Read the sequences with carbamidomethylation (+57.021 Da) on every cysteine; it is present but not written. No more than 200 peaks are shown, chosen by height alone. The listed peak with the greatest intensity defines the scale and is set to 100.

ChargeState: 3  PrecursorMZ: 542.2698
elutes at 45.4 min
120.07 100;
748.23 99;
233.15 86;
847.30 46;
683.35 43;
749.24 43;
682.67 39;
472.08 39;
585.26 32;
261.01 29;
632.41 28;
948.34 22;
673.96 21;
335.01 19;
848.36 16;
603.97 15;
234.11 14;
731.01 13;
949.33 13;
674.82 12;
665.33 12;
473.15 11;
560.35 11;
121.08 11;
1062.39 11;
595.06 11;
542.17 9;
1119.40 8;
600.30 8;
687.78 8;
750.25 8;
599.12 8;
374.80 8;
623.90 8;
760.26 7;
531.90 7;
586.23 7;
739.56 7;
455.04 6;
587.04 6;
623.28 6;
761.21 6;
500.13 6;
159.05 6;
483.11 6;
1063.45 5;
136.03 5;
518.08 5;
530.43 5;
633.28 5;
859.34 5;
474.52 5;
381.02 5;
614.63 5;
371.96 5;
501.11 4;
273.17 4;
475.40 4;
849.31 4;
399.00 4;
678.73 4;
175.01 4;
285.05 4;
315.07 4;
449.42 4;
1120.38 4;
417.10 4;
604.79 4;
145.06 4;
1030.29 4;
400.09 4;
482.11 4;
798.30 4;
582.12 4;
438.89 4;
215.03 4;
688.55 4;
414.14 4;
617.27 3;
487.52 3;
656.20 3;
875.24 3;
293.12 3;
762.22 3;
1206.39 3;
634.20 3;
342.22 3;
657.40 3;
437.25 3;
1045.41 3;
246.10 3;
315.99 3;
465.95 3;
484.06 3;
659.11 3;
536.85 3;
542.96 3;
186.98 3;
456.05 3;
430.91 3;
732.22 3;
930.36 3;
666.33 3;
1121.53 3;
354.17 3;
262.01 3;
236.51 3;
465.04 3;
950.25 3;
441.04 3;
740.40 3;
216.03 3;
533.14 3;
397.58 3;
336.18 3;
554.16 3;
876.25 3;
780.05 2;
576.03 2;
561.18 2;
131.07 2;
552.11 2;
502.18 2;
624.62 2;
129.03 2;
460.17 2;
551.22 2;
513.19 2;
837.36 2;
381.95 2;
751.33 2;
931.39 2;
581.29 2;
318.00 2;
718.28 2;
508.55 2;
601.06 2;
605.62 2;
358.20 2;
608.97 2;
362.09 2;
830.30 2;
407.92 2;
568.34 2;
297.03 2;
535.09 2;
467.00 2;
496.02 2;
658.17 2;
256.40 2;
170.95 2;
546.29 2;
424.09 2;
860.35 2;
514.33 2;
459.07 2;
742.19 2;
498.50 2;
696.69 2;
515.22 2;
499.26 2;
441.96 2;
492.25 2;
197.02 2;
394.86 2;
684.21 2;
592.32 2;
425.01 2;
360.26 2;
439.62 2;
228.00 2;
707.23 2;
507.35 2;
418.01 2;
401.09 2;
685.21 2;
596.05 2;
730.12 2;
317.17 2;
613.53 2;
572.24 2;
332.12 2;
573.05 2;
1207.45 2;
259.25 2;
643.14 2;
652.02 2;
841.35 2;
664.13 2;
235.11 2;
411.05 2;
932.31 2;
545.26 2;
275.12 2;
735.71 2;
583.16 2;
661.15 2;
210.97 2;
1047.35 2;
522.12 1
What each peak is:
- 120.07: imm. F
- 136.03: imm. Y
- 175.01: y1
- 233.15: a2
- 261.01: b2
- 335.01: y2
- 362.09: b3
- 472.08: y3
- 473.15: y3 isotope
- 560.35: y9++
- 585.26: y4
- 586.23: y4 isotope
- 603.97: y10++
- 632.41: y11++
- 682.67: y12++
- 748.23: y5
- 749.24: y5 isotope
- 847.30: y6
- 848.36: y6 isotope
- 948.34: y7
- 949.33: y7 isotope
- 1062.39: y8
- 1063.45: y8 isotope
- 1119.40: y9
- 1120.38: y9 isotope
- 1206.39: y10
- 1207.45: y10 isotope
Shortlist:
- FLTGSGNTVYLHCR (99%)
Elemental formula: C71H109N21O21S
Theoretical neutral mass: 1623.7828 Da
Bond coverage: 12 of 13
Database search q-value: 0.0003
Taxon: Exaiptasia diaphana
Residues the ladder does not order: F1-L2

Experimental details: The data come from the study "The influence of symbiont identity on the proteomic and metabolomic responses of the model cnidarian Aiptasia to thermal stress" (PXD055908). The sample originates from Exaiptasia diaphana. Sample details: material: host tissue fraction (symbionts removed). Digestion: trypsin. Run on Orbitrap Fusion Lumos, fragmented with HCD. MS2 resolution: low (0.5 m/z tolerance).